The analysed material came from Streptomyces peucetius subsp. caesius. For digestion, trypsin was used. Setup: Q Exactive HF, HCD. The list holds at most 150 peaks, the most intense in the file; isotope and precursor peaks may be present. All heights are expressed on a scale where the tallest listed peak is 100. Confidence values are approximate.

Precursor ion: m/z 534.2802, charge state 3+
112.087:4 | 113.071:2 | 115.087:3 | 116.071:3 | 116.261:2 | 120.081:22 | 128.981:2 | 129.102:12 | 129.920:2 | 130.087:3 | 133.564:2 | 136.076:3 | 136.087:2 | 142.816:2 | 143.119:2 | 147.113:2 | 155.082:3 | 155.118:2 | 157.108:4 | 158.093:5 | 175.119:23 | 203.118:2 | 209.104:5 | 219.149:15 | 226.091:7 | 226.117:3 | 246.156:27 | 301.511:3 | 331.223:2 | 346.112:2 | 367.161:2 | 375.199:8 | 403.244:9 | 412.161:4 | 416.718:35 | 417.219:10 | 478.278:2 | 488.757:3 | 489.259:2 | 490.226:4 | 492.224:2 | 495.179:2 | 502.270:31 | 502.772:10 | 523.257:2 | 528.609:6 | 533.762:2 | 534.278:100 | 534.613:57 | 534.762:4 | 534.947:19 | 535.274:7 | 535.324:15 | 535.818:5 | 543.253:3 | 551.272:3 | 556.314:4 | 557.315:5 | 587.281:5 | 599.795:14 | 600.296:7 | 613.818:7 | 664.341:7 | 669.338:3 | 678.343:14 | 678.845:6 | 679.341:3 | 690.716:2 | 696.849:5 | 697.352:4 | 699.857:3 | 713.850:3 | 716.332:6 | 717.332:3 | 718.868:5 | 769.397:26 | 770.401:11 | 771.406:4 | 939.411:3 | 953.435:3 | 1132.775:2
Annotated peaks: y_1 +R at 175.119, y_2 +A at 246.156, y_3 +E at 375.199, y_4 +D at 490.226, y_7 2+ +VSR at 416.718, y_10 2+ +GPD at 551.272, y_11 2+ +P at 599.795, b_3 +FVR at 403.244, b_5 +PG at 557.315, b_7 +PD at 769.397, b_11 2+ at 613.818, b_12 2+ +E at 678.343, b_13 2+ +A at 713.850, y_1-H2O at 157.108, y_1-NH3 at 158.093, y_6-NH3 at 716.332, y_13-NH3 2+ at 718.868, b_12-H2O 2+ at 669.338, a_2 at 219.149, precursor-NH3 3+ at 528.609, precursor 3+ at 534.278, int PG at 155.082, int PGPD at 367.161, imm(R-NH3) at 112.087, imm(F) at 120.081, y_7 2+ 13C at 417.219, precursor 3+ 13C at 534.613, precursor 3+ 13C2 at 534.947, y_11 2+ 13C at 600.296, b_12 2+ 13C at 678.845, b_12 2+ 13C2 at 679.341, y_6-NH3 13C at 717.332, b_7 13C at 770.401, b_7 13C2 at 771.406
Possible peptides: {"FVRPGPDVSRDEAR": "99%"}
Monoisotopic mass: 1599.8118 Da
Bond coverage: 8 of 13
Residues the ladder does not order: F1-R3, P6-D7, V8-R10